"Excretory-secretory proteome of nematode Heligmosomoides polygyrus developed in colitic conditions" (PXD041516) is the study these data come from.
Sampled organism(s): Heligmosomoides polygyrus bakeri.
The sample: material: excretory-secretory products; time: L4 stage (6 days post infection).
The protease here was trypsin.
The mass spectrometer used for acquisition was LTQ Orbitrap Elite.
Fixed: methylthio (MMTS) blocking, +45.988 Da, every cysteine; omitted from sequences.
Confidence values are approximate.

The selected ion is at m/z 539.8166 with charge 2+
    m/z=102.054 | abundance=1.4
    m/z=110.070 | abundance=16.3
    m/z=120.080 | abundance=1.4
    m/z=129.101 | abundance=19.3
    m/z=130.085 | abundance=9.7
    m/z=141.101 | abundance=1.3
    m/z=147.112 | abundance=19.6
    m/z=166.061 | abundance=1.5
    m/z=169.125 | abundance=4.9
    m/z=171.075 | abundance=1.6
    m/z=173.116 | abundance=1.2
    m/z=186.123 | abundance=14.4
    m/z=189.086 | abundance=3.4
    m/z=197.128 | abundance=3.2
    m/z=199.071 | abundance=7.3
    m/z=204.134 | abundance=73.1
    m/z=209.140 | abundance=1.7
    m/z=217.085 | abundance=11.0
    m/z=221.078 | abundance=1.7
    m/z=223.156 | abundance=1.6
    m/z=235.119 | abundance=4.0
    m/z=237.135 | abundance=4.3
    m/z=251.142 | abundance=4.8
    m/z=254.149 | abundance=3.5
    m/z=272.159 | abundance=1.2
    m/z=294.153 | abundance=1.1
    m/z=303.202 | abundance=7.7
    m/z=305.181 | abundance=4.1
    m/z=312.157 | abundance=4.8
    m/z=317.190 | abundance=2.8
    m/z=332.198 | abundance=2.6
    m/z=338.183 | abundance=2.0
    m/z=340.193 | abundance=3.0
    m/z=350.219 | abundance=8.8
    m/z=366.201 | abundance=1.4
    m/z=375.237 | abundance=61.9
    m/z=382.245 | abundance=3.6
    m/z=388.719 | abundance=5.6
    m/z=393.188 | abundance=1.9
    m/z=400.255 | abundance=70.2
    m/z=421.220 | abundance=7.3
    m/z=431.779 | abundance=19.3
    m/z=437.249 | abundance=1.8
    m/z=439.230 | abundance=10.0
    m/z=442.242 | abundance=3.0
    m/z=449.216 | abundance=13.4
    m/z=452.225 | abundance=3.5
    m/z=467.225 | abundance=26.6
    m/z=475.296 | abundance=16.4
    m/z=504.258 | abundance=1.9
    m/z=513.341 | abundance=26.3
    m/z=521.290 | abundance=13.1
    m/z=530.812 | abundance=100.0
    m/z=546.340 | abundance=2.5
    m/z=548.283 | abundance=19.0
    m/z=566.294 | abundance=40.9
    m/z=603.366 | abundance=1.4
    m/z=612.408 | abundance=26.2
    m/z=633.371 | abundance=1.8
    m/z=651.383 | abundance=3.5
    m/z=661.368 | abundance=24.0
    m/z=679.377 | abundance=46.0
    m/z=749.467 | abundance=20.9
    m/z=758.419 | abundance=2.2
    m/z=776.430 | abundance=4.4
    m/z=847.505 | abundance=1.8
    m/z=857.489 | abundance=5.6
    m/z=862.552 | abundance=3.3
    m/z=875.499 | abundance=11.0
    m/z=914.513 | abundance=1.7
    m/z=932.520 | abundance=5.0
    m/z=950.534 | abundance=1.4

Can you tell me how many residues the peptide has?
A total of 10 residues.

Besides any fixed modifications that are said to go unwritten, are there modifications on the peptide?
The answer is no.

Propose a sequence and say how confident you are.
ESLHVIPVGK
Probability correct: 0.99

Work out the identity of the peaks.
y1 147.11, y2 204.13, y3 303.20, y4 400.26, y5 513.34, y6 612.41, y7 749.47, y7^2 375.24, y8 862.55, y8^2 431.78, y9^2 475.30, b2 217.09, b4 467.23, b5 566.29, b6 679.38, b6^2 340.19, b7 776.43, b7^2 388.72, b8 875.50, b9 932.52, y1-H2O 129.10, y1-NH3 130.09, y2-H2O 186.12, y4-H2O 382.25, b2-H2O 199.07, b3-H2O 312.16, b4-H2O 449.22, b5-H2O 548.28, b6-H2O 661.37, b7-H2O 758.42, b8-H2O 857.49, b9-H2O 914.51, a1 102.05, a2 189.09, a4 439.23, a6 651.38, a8 847.51, p-H2O^2 530.81, int(PV) 197.13, int(HV-CO) 209.14, int(HV) 237.14, int(PVG) 254.15, int(SLH) 338.18, int(LHV) 350.22, int(SLHV) 437.25, imm. H 110.07

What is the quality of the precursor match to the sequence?
Referenced to the computed m/z of 539.8164, the error is +0.4 ppm.

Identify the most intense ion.
The annotation at m/z 530.812 is p-H2O^2, which stands for the whole peptide after loss of water.